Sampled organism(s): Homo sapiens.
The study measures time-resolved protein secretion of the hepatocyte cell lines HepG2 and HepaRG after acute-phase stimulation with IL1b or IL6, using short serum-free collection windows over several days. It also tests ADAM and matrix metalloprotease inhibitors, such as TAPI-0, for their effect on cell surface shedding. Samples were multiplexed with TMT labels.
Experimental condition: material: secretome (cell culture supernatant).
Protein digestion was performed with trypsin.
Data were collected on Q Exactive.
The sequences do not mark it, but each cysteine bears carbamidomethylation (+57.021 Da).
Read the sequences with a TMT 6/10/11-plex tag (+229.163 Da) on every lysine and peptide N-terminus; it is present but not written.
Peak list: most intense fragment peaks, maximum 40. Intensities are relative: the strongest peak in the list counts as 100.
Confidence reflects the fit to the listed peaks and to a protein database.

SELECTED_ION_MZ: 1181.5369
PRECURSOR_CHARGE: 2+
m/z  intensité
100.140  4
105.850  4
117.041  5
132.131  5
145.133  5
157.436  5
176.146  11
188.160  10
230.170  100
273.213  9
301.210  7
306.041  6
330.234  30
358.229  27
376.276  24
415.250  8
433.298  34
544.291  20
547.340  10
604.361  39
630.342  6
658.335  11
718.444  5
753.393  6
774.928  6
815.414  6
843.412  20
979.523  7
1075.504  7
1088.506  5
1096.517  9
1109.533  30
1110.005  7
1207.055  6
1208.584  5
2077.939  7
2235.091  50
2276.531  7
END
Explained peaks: {"y1 +K": 376.276, "y2 +G": 433.298, "y3 +N": 547.340, "y4 +G": 604.361, "b1 +Q": 358.229, "b2 +G": 415.250, "b3 +E": 544.291, "b4 +N": 658.335, "b6 +GQ": 843.412, "a1": 330.234, "a4": 630.342, "tag ion": 230.170}
Best match: QGENGQM[Oxidation]M[Oxidation]SCTCLGNGK
Assignment confidence: 99%
Elemental formula: C86[13C]8H158N26[15N]2O34S4; Error: +0.2 ppm; Intensity explained: 58%; Bond coverage: 9 of 16; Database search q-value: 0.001; Species: Homo sapiens; Order not shown by the fragments: G5-Q6, M7-L13